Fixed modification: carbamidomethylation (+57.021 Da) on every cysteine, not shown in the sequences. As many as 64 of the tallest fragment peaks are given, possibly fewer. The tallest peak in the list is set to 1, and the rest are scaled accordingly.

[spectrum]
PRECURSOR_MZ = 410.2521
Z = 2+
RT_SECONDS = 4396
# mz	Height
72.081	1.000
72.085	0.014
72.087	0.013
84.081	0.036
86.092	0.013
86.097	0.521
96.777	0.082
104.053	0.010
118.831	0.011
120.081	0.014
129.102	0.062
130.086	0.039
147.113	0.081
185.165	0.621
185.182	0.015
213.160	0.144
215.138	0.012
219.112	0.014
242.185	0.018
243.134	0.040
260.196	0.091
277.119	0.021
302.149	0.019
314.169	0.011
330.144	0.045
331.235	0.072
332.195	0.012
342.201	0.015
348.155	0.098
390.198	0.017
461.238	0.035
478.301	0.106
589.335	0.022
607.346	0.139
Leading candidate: VLEFALK 99%
Modifications: none
Precursor error: -0.7 ppm
Species: Bacillus subtilis
Stretches of unproven order: V1-L2
Fragment ions: 147.113 [y1], 260.196 [y2], 331.235 [y3], 478.301 [y4], 607.346 [y5], 213.160 [b2], 342.201 [b3], 129.102 [y1-H2O], 130.086 [y1-NH3], 242.185 [y2-H2O], 589.335 [y5-H2O], 185.165 [a2], 215.138 [int(LE-CO)], 219.112 [int(FA)], 243.134 [int(LE)], 277.119 [int(EF)], 330.144 [int(EFA-H2O)], 332.195 [int(FAL)], 348.155 [int(EFA)], 461.238 [int(LEFA)], 72.081 [imm V], 84.081 [imm K-NH3], 86.097 [imm L/I], 120.081 [imm F]

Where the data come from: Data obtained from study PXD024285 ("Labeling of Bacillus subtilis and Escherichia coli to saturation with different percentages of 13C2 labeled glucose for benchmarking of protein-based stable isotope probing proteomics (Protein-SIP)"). Species listed for the study: Escherichia coli and Bacillus subtilis subsp. subtilis 6051-HGW. The peptides result from digestion with trypsin. The instrument was Q Exactive Plus, and the fragmentation method was HCD.